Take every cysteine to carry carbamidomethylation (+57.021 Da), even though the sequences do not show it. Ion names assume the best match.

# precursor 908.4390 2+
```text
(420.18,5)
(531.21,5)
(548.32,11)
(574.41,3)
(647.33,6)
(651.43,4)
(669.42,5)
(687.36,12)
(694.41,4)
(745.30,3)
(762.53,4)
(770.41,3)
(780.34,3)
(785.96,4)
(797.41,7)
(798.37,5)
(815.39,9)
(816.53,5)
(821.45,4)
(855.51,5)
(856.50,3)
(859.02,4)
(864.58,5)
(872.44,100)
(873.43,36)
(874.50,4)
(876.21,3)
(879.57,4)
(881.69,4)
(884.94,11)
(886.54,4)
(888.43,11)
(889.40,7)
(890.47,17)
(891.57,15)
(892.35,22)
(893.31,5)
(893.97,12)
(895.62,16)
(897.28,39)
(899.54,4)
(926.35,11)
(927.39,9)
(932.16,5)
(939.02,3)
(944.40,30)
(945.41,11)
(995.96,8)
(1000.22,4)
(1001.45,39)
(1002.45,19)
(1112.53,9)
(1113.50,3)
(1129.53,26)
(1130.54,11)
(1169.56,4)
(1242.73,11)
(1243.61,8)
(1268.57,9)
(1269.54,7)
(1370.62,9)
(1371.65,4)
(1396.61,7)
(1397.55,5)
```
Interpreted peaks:
* 420.18 = y4
* 548.32 = y5 +Q
* 647.33 = y6 +V
* 872.44 = y8 +PQ
* 1001.45 = y9 +E
* 1129.53 = y10 +Q
* 1242.73 = y11 +L
* 1370.62 = y12 +Q
* 785.96 = y14++ +AE
* 821.45 = y15++ +A
* 687.36 = b7
* 815.39 = b8 +Q
* 944.40 = b9 +E
* 1169.56 = b11 +PQ
* 1268.57 = b12 +V
* 1396.61 = b13 +Q
* 531.21 = y5-NH3
* 1112.53 = y10-NH3
* 669.42 = b7-H2O
* 797.41 = b8-H2O
* 926.35 = b9-H2O
* 899.54 = p-H2O++
* 816.53 = b8 iso1
* 873.43 = y8 iso1
* 945.41 = b9 iso1
* 1002.45 = y9 iso1
* 1113.50 = y10-NH3 iso1
* 1130.54 = y10 iso1
* 1243.61 = y11 iso1
* 1269.54 = b12 iso1
* 1371.65 = y12 iso1
* 1397.55 = b13 iso1
Candidate: SSAAEQLQEPQVQGSEK
Certainty: 0.99
Runners-up: nothing close
Molecular formula: C74H122N22O31; Monoisotopic mass: 1814.8646 Da; Error: -0.7 ppm; Explained intensity: 64%; Specificity: one end was not made by the enzyme; Residues the ladder does not order: A4-E5, P10-Q11, G14-K17

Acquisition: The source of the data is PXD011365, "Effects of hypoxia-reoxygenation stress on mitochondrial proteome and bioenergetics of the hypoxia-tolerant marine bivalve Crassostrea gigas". Source species: Magallana gigas. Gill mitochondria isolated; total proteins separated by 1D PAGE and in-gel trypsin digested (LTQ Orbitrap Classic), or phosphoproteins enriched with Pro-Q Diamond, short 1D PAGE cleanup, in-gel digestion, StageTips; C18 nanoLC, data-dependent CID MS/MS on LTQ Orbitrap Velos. Sample conditions: material: gill mitochondria; extract: phosphoprotein-enriched mitochondrial proteins. Proteolytic enzyme: trypsin. Peptides were fragmented with CID. Fragment m/z values are accurate only to about 0.5.